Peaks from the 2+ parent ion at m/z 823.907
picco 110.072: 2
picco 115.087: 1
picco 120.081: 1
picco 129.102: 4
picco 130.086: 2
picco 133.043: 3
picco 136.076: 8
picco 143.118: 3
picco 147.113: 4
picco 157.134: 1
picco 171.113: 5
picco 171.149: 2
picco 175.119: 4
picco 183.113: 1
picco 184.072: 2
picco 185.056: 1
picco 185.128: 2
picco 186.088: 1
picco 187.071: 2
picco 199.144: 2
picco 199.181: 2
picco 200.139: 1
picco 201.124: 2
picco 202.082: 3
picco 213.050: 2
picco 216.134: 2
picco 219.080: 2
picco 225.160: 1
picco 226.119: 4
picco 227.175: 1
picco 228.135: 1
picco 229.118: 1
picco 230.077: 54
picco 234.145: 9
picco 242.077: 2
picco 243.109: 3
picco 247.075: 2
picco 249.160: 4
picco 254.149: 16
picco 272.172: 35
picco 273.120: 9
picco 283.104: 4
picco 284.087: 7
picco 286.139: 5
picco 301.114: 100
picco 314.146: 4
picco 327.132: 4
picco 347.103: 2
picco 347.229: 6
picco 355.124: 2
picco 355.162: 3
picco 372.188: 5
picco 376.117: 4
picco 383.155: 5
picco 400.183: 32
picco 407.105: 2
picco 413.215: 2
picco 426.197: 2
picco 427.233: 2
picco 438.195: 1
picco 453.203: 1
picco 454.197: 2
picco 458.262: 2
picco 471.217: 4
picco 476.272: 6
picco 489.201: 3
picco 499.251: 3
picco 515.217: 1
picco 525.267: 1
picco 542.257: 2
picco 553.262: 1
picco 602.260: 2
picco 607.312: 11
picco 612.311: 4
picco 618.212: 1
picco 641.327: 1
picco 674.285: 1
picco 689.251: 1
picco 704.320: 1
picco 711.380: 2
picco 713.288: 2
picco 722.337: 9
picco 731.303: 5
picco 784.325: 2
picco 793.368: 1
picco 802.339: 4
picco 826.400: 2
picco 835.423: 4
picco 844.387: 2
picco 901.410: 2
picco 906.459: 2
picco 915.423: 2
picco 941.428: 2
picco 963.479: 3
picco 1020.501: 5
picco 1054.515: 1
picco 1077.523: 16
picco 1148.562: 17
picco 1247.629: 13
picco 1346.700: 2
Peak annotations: y1 +K at 147.113, y2 +S at 234.145, y3 +I at 347.229, y4 +E at 476.272, y5 +M at 607.312, y6 +D at 722.337, y7 +I at 835.423, y8 +A at 906.459, y9 +G at 963.479, y10 +G at 1020.501, y11 +G at 1077.523, y12 +A at 1148.562, y13 +V at 1247.629, y14 +V at 1346.700, b2 +ND at 230.077, b3 +A at 301.114, b4 +V at 400.183, b5 +V at 499.251, y1-H2O at 129.102, y1-NH3 at 130.086, y2-H2O at 216.134, y4-H2O at 458.262, b2-NH3 at 213.050, b3-H2O at 283.104, b3-NH3 at 284.087, b4-NH3 at 383.155, b6-NH3 at 553.262, a2 at 202.082, a3 at 273.120, a4 at 372.188, internal AV-CO at 143.118, internal AI-CO at 157.134, internal AV at 171.113, internal VV-CO at 171.149, internal IS-H2O at 183.113, internal AI at 185.128, internal AGG at 186.088, internal DA at 187.071, internal VV at 199.144, internal IS at 201.124, internal DM-CO at 219.080, internal VAG at 228.135, internal ID at 229.118, internal AGGG at 243.109, internal DM at 247.075, internal DAV at 286.139, internal DME at 376.117, internal IDME at 489.201
Sequence: NDAVVAGGGAIDMEISK [99%]
PTMs: none; Calculated monoisotopic mass: 1645.7981 Da; Matched intensity: 70%; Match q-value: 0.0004; Residues the ladder does not order: N1-D2

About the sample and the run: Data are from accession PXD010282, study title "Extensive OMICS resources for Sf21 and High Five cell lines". The study covers Spodoptera frugiperda and Trichoplusia ni. Sample conditions: strain: Sf21; material: cells; extract: tryptic peptides, high pH reversed-phase prefractionated; method: MaxQuant Andromeda peak list, HCD FTMS. Proteins were digested with trypsin. Fragment m/z values are singly charged equivalents where a charge could be assigned, and as recorded otherwise.